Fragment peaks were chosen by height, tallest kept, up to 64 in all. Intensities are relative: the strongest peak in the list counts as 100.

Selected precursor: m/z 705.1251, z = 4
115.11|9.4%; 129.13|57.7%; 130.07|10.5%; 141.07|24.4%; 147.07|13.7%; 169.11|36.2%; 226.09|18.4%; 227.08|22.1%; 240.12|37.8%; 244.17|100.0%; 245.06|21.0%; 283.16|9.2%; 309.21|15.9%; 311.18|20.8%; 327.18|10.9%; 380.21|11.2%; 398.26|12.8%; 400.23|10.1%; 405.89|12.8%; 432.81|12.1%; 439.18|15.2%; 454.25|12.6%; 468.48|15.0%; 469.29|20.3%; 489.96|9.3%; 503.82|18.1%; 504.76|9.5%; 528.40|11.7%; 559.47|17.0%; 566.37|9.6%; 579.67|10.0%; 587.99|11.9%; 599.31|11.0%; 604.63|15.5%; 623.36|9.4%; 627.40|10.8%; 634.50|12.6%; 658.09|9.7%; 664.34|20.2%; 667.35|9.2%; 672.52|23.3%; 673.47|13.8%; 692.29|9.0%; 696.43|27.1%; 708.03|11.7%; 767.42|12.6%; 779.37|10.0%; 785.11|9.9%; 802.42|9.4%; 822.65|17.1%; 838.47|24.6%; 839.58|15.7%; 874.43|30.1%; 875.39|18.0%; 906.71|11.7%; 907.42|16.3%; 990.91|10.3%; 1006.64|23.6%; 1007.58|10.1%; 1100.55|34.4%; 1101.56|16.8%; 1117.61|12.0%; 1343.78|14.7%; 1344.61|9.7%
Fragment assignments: y1+ (147.07), y2+ (244.17), y6+ (664.34), y7+ (779.37), y8+ (907.42), y8++ (454.25), y10+ (1117.61), y10++ (559.47), y12+ (1343.78), y12++ (672.52), y16++ (822.65), y18++ (906.71), b4+ (400.23), b5+ (528.40), b7+ (696.43), b8+ (767.42), b9+ (838.47), b10++ (468.48), b11+ (1006.64), b11++ (503.82), b13++ (587.99), b14++ (623.36), b15++ (667.35), y1-H2O+ (129.13), y10-NH3+ (1100.55), b2-H2O+ (240.12), b3-H2O+ (311.18), b15-H2O++ (658.09), y13++ or y22+++ (708.03), b9+ isotope (839.58), b11+ isotope (1007.58), y10-NH3+ isotope (1101.56), y12+ isotope (1344.61)
Top hit: KEAAKPAAAPAPAASAAPEPLKDSAFDPK [confident]
Modified residues: none
Molecular formula: C126H201N33O40
Explained intensity: 60%
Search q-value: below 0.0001
Observed mass: 2816.471 Da

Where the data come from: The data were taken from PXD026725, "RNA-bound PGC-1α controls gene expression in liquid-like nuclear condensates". Origin (species): Mus musculus. The digest was prepared with trypsin. Fragment tolerance: 0.5 m/z.